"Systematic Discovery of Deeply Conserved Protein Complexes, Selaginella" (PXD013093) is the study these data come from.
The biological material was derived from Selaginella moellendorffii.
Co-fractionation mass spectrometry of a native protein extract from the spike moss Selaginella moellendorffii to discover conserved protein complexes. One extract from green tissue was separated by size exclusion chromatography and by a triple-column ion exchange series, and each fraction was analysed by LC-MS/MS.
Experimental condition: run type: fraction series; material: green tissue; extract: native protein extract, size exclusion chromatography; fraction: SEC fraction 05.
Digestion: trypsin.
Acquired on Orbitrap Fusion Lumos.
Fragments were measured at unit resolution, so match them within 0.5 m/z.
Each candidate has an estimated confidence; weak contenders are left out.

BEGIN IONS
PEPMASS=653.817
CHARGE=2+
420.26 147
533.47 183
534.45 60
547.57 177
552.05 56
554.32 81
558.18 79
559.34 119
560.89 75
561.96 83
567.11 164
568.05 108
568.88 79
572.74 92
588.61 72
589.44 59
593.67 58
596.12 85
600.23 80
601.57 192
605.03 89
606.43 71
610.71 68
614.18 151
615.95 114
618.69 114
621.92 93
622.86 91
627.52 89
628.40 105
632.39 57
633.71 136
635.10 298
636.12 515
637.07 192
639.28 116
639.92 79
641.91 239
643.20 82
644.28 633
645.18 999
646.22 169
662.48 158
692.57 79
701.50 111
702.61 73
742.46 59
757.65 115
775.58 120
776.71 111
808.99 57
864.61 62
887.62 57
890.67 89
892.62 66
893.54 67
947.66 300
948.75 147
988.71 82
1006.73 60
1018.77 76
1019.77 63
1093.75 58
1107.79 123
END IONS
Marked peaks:
- 420.26: y4
- 533.47: y5
- 662.48: y6
- 775.58: y7
- 890.67: y8
- 947.66: y9
- 1018.77: y10
- 567.11: y11(2+)
- 887.62: b9
- 988.71: b10
- 627.52: b7-H2O
- 628.40: b7-NH3
- 645.18: precursor-H2O(2+)
- 534.45: y5 iso1
- 948.75: y9 iso1
Candidate: SSNAGDLELTSGR
Match probability: 0.99
Theoretical neutral mass: 1305.6161 Da; Matched intensity: 32%; Backbone bonds with an ion: 9 of 12; Precursor neutral mass: 1305.619 Da